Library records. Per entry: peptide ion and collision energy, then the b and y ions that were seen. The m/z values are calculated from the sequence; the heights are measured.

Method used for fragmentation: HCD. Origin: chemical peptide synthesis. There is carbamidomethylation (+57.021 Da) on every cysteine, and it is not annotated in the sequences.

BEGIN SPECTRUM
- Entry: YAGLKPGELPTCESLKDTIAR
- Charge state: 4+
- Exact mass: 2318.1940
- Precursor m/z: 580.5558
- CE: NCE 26
mass,int,Annotation
1390.6995,24,y12
929.5091,94,b9
903.5258,24,y8
893.9538,576,y16^2
845.4274,24,y15^2
816.4250,200,b8
752.3954,47,y13^2
719.3842,764,y20^3
703.4097,35,y6
695.8534,928,y12^2
695.7051,999,y19^3
676.6980,12,y18^3
647.3270,141,y11^2
639.0033,141,y17^3
596.8032,71,y10^2
596.3050,35,y16^3
575.3148,47,y5
533.3082,12,b5
501.9327,24,y13^3
465.2582,47,b9^2
464.2380,411,y12^3
460.2878,35,y4
452.2665,35,y8^2
408.7162,47,b8^2
405.2133,24,b4
352.2085,12,y6^2
292.1292,35,b3
235.1077,306,b2
175.1190,12,y1
END SPECTRUM

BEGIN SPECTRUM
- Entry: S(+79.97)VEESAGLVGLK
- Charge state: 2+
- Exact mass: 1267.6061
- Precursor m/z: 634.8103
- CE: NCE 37
mass,int,Annotation
1002.5466,569,y10
873.5040,829,y9
744.4614,999,y8
657.4294,390,y7
586.3923,669,y6
529.3708,150,y5
416.2867,619,y4
396.1166,50,b3
317.2183,869,y3
267.0740,100,b2
260.1969,160,y2
147.1128,509,y1
END SPECTRUM

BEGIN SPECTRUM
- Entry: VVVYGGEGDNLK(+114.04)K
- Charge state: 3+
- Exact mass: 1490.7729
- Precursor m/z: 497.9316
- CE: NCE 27
mass,int,Annotation
1194.5750,110,y10
1031.5116,869,y9
990.4527,20,b10
974.4902,230,y8
917.4687,140,y7
788.4261,430,y6
731.4046,90,y5
696.8595,90,y12^2
647.3253,609,y11^2
616.3777,160,y4
597.7911,799,y10^2
575.3188,30,b6
516.2595,360,y9^2
502.3347,110,y3
487.7487,160,y8^2
459.2380,80,y7^2
394.7167,40,y6^2
389.2507,200,y2
366.2060,20,y5^2
308.6925,10,y4^2
298.2125,180,b3
199.1441,999,b2
147.1128,140,y1
END SPECTRUM

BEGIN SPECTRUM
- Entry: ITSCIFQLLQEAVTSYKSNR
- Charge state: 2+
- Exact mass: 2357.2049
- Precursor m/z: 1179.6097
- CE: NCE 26
mass,int,Annotation
1508.8068,375,y13
1404.7191,250,b12
1395.7227,500,y12
1282.6385,749,y11
1154.5801,500,y10
1123.0677,250,y19^2
1076.5809,375,b9
1072.5438,500,y18^2
1025.5375,500,y9
963.4968,500,b8
954.5003,375,y8
892.4705,250,y15^2
855.4319,999,y7
850.4128,375,b7
754.3842,500,y6
667.3522,375,y5
504.2889,500,y4
376.1939,500,y3
175.1190,250,y1
END SPECTRUM

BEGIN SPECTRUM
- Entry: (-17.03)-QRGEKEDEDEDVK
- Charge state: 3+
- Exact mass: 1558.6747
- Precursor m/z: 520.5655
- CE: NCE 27
mass,int,Annotation
849.3472,30,y7
826.3690,10,b7
734.3203,30,y6
707.2919,30,b12^2
657.7577,949,b11^2
605.2777,30,y5
600.2442,30,b10^2
582.2994,40,b5
535.7229,130,b9^2
490.2508,30,y4
478.2094,40,b8^2
454.2045,50,b4
413.6881,110,b7^2
361.2082,20,y3
356.1747,90,b6^2
268.1404,20,b2
246.1812,999,y2
147.1128,170,y1
END SPECTRUM

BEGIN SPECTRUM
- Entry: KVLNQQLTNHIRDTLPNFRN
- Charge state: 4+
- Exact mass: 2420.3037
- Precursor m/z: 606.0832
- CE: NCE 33
mass,int,Annotation
1041.0354,60,y17^2
984.0139,89,y16^2
976.4847,30,y8
919.9846,194,y15^2
887.9998,75,b15^2
861.4577,104,y7
855.9553,418,y14^2
831.4577,134,b14^2
824.4988,45,b7
799.4133,835,y13^2
780.9339,30,b13^2
765.0768,60,y19^3
760.4100,75,y6
748.8895,388,y12^2
732.0540,194,y18^3
711.4148,179,b6
694.3594,194,y17^3
691.8680,254,y11^2
656.3450,45,y16^3
647.3260,999,y5
623.3386,224,y10^2
592.3356,119,b15^3
588.8278,30,b10^2
583.3562,179,b5
570.9727,30,y14^3
566.7965,134,y9^2
554.6409,194,b14^3
550.2732,254,y4
533.2780,104,y13^3
520.9584,75,b13^3
499.5954,30,y12^3
463.2769,60,b8^2
461.5811,45,y11^3
436.2303,149,y3
356.2110,104,b6^2
341.2547,149,b3
324.1666,611,y5^2
292.1818,194,b5^2
289.1619,30,y2
228.1707,134,b2
133.0608,239,y1
END SPECTRUM

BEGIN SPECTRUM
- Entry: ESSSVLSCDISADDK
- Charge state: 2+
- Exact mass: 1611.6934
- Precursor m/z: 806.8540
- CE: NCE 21
mass,int,Annotation
1466.5951,20,b14
1396.6261,40,y13
1351.5682,30,b13
1309.5940,80,y12
1236.5413,20,b12
1222.5620,130,y11
1165.5042,20,b11
1123.4935,939,y10
1078.4722,80,b10
1010.4095,999,y9
965.3881,30,b9
923.3775,290,y8
850.3611,20,b8
763.3469,120,y7
742.3327,30,y14^2
698.8167,110,y13^2
690.3304,50,b7
655.3007,30,y12^2
648.3199,50,y6
611.7846,20,y11^2
603.2985,160,b6
562.2504,20,y10^2
535.2358,300,y5
490.2144,210,b5
448.2038,100,y4
391.1460,50,b4
377.1667,90,y3
304.1139,30,b3
262.1397,70,y2
217.0819,30,b2
147.1128,20,y1
END SPECTRUM

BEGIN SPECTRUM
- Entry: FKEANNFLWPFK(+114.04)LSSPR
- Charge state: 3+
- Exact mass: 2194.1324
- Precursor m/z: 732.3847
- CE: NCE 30
mass,int,Annotation
1344.7423,30,y10
1231.6582,150,y9
1150.5680,150,b9
1045.5789,999,y8
964.4887,290,b8
960.4918,30,y15^2
948.5261,170,y7
851.4046,130,b7
801.4577,190,y6
704.3362,80,b6
624.3140,30,b10^2
616.3328,210,y9^2
590.2933,20,b5
575.7877,40,b9^2
559.3198,240,y5
523.2931,789,y8^2
474.7667,30,y7^2
446.2358,190,y4
426.2060,40,b7^2
405.2133,40,b3
401.2325,30,y6^2
359.2037,80,y3
276.1707,80,b2
272.1717,70,y2
175.1190,30,y1
END SPECTRUM

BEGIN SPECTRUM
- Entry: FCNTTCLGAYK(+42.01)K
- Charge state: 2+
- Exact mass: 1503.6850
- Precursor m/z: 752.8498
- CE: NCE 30
mass,int,Annotation
1357.6239,40,y11
1197.5933,999,y10
1083.5503,420,y9
982.5026,629,y8
881.4550,599,y7
721.4243,450,y6
679.3156,120,y11^2
608.3402,789,y5
551.3188,190,y4
523.1970,90,b4
480.2816,609,y3
422.1493,130,b3
317.2183,729,y2
308.1064,889,b2
147.1128,100,y1
END SPECTRUM

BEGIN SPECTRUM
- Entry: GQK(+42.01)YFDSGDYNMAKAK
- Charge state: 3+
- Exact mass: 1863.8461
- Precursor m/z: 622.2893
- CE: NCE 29
mass,int,Annotation
1509.6678,30,y13
1346.6045,300,y12
1199.5361,500,y11
1084.5092,420,y10
1040.4320,30,b9
997.4772,300,y9
940.4557,150,y8
925.4050,30,b8
868.3835,30,b7
840.3903,939,y14^2
825.4287,300,y7
824.3590,80,b14^2
781.3515,70,b6
755.3376,969,y13^2
673.8059,789,y12^2
666.3246,60,b5
662.3654,470,y6
600.2717,400,y11^2
548.3225,390,y5
542.7582,470,y10^2
519.2562,180,b4
499.2422,130,y9^2
470.7315,80,y8^2
417.2820,350,y4
413.2180,240,y7^2
356.1928,999,b3
346.2449,200,y3
331.6863,20,y6^2
218.1499,310,y2
186.0873,619,b2
147.1128,190,y1
END SPECTRUM

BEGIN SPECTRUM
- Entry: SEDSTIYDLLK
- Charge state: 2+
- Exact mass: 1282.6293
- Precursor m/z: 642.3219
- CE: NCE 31
mass,int,Annotation
1196.6045,10,y10
1067.5619,729,y9
952.5350,310,y8
865.5029,260,y7
764.4553,340,y6
651.3712,539,y5
520.1885,20,b5
488.3079,190,y4
419.1409,60,b4
373.2809,210,y3
332.1089,400,b3
260.1969,150,y2
217.0819,999,b2
147.1128,160,y1
END SPECTRUM

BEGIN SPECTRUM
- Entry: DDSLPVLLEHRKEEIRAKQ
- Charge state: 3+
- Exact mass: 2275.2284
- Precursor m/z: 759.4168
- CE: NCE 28
mass,int,Annotation
1023.5945,40,y17^2
980.0786,30,y16^2
923.5365,999,y15^2
875.0101,50,y14^2
825.4759,120,y13^2
768.9339,80,y12^2
712.3918,40,y11^2
647.8705,50,y10^2
615.3937,20,y5
431.1772,20,b4
318.0932,220,b3
231.0612,70,b2
147.0764,50,y1
END SPECTRUM